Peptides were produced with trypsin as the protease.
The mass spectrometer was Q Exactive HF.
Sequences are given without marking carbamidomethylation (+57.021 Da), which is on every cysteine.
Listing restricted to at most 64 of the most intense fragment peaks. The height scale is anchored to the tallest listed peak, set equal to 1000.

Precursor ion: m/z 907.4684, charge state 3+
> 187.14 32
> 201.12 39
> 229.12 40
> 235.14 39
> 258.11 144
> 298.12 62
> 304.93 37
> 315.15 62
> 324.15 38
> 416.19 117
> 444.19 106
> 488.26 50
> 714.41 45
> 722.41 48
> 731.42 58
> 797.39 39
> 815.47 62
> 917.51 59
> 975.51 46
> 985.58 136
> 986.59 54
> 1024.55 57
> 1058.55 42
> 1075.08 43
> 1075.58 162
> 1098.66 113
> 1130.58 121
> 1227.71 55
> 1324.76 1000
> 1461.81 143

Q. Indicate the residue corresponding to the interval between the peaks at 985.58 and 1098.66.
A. A difference of 113.08 is observed; it matches leucine or isoleucine (L/I), residue mass 113.08.

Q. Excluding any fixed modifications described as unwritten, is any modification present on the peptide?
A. No.

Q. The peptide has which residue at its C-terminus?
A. Residue: arginine (R).

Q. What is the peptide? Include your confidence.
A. AGEWQTVDVSWHPEIGLTLLANQR
Estimated probability: 99%

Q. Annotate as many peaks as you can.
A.
488.26: y(4)+
815.47: y(7)+ +TLL
985.58: y(9)+ +GL
1098.66: y(10)+ +I
1227.71: y(11)+ +E
1324.76: y(12)+ +P
1461.81: y(13)+ +H
731.42: y(13)++
917.51: y(16)++ +VSW
1024.55: y(18)++ +VD
1075.08: y(19)++ +T
258.11: b(3)+ +AGE
444.19: b(4)+ +W
722.41: y(13)-H2O++
1130.58: y(20)-NH3++
416.19: a(4)+
201.12: int(TV)
315.15: int(WQ)
324.15: int(WH)

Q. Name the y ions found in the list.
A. y4, y7, y9, y10, y11, y12, y13, y16, y18 and y19.

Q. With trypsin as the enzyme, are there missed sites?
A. None.

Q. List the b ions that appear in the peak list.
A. b3 and b4.